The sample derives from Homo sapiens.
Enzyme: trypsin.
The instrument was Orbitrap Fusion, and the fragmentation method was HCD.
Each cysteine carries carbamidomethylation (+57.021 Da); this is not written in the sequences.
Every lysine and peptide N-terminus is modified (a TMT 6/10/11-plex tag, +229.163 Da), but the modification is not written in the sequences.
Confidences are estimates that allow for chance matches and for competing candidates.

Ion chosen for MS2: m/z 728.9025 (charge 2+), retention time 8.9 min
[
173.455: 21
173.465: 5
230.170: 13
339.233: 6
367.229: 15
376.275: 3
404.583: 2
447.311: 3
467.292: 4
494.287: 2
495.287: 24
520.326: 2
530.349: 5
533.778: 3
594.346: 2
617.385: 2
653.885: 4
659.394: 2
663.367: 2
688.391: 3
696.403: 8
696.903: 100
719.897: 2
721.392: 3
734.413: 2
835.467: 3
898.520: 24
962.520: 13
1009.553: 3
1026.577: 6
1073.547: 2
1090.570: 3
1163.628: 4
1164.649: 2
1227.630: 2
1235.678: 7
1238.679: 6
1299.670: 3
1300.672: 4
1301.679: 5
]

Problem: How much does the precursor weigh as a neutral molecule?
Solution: From (m/z − 1.00728) × 2 we get 1455.790 Da.

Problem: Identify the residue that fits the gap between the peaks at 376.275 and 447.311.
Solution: The match is alanine (A): gap 71.036, residue mass 71.037.

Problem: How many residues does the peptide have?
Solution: Its length is 9 residues.

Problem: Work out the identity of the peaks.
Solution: 230.17 -> cleaved tag, 339.23 -> a1+, 367.23 -> b1+, 376.28 -> y1+, 447.31 -> y2+, 467.29 -> a2+, 495.29 -> b2+, 530.35 -> y3-CH4SO+, 594.35 -> y3+, 659.39 -> y4-CH4SO+, 696.90 -> precursor-CH4SO++, 719.90 -> precursor-H2O++, 734.41 -> b5+, 898.52 -> y7-CH4SO+, 962.52 -> y7+, 1026.58 -> y8-CH4SO+, 1073.55 -> y8-NH3+, 1090.57 -> y8+

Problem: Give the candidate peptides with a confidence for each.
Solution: HQPAAEM[Oxidation]AK
Confidence: high
Other contenders: -